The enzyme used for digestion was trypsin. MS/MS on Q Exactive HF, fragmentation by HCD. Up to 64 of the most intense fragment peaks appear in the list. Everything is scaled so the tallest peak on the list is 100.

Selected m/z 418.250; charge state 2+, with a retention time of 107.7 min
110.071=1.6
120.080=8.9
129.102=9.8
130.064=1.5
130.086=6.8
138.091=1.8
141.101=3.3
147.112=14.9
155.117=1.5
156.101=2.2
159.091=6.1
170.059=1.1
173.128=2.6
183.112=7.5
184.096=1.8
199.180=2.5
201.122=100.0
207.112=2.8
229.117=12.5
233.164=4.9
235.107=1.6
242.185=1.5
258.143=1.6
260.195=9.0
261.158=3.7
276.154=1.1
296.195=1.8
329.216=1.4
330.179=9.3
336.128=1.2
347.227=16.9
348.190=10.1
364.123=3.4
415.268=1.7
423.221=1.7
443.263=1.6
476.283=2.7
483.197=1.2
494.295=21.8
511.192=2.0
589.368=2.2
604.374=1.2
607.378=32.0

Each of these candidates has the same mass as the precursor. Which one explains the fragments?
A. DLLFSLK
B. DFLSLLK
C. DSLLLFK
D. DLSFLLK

Best fit: A

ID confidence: confident, 99%
Interpreted peaks:
| m/z | ion |
|---|---|
| 120.080 | immonium F |
| 129.102 | y1-H2O |
| 130.086 | y1-NH3 |
| 147.112 | y1 |
| 201.122 | a2 |
| 207.112 | int FS-CO |
| 229.117 | b2 |
| 233.164 | int LF-CO |
| 235.107 | int FS |
| 242.185 | y2-H2O |
| 260.195 | y2 |
| 261.158 | int LF |
| 329.216 | y3-H2O |
| 330.179 | int LFS-H2O |
| 347.227 | y3 |
| 348.190 | int LFS |
| 476.283 | y4-H2O |
| 494.295 | y4 |
| 589.368 | y5-H2O |
| 607.378 | y5 |